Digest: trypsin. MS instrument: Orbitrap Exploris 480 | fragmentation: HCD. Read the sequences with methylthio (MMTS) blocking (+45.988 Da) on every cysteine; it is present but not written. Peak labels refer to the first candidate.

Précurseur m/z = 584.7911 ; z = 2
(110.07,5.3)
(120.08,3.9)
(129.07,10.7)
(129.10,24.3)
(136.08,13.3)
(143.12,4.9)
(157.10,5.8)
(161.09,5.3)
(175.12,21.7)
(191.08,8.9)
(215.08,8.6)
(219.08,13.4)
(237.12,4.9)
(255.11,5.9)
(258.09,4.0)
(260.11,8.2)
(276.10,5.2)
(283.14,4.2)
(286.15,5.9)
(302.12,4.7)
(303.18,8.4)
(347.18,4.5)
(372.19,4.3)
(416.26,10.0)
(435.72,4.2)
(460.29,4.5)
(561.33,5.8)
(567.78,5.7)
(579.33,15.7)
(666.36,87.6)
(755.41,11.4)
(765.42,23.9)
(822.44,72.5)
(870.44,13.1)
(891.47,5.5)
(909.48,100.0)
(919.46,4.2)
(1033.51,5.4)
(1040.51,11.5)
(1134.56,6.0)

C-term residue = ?
Arginine, R.

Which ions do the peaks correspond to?
b2 129.07 | internal-GV-CO 129.10 | imm(Y) 136.08 | internal-GV 157.10 | y1 175.12 | internal-MS-CO 191.08 | internal-MS 219.08 | internal-MSG-H2O 258.09 | b3 260.11 | internal-MSG 276.10 | y2-NH3 286.15 | y2 303.18 | y3 416.26 | y4 579.33 | y5 666.36 | y6 765.42 | y7 822.44 | y8-H2O 891.47 | y8 909.48 | y9 1040.51

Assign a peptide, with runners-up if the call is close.
GAMSGVSYIQR (confident, 99%)

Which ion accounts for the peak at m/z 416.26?
For m/z 416.26, the assignment is y3: the last 3 residues (IQR), charge 1+.

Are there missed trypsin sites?
Zero.